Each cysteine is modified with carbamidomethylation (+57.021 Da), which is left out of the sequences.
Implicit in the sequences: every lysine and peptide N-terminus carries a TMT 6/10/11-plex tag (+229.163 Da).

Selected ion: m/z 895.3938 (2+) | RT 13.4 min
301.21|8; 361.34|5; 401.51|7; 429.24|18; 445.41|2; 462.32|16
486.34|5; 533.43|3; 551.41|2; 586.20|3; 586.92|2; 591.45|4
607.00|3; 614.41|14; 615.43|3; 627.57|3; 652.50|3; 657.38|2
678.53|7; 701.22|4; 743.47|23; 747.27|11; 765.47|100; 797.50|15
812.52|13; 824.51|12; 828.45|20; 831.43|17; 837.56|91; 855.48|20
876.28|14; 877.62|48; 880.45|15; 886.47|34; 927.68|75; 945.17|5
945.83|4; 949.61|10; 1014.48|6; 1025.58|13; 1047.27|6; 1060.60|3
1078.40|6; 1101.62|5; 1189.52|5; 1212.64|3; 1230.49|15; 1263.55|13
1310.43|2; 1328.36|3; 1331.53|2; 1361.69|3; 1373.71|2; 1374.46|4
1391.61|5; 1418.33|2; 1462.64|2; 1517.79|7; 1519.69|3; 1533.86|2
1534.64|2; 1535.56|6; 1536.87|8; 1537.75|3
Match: AQGQES[Phospho]DSSETSVR
How sure: high
PTMs: phosphorylation on S6 | Formula: C64[13C]4H114N20[15N]O33P | Theoretical neutral mass: 1788.7730 Da | From protein: Histone-lysine N-methyltransferase 2A (KMT2A, Q03164) | Position in protein: 1051-1064 | Taxon: Homo sapiens
Ion assignments: 765.47: y7 | 927.68: b7-H3PO4 | 886.47: precursor-H2O(2+) | 743.47: b5 | 429.24: b2 | 462.32: y4 | 1230.49: b10-H3PO4 | 880.45: y8 | 614.41: b4 | 1025.58: b7 | 812.52: b6-H3PO4 | 1263.55: y12-H3PO4 | 949.61: y9-H3PO4 | 301.21: b1 | 1517.79: b13-H3PO4 | 678.53: y6 | 1014.48: b8-H3PO4 | 1078.40: y10-H3PO4 | 486.34: b3 | 361.34: y3 | 1101.62: b9-H3PO4 | 1391.61: y13-H3PO4 | 591.45: y5 | 615.43: b4 isotope | 1361.69: y12 | 1331.53: b11-H3PO4

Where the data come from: This one is from Homo sapiens. Experimental condition: strain: ALL-5 primary acute lymphoblastic leukemia cells; material: cells (G1 phase, elutriated); health: acute lymphoblastic leukemia; medium: Iscove's Modified Dulbecco's Medium with supplements; extract: phosphopeptide enriched (TiO2 and Fe-NTA). The proteins underwent trypsin digestion. The experiment used Orbitrap Fusion Lumos as its mass spectrometer. Fragment m/z values are accurate only to about 0.5.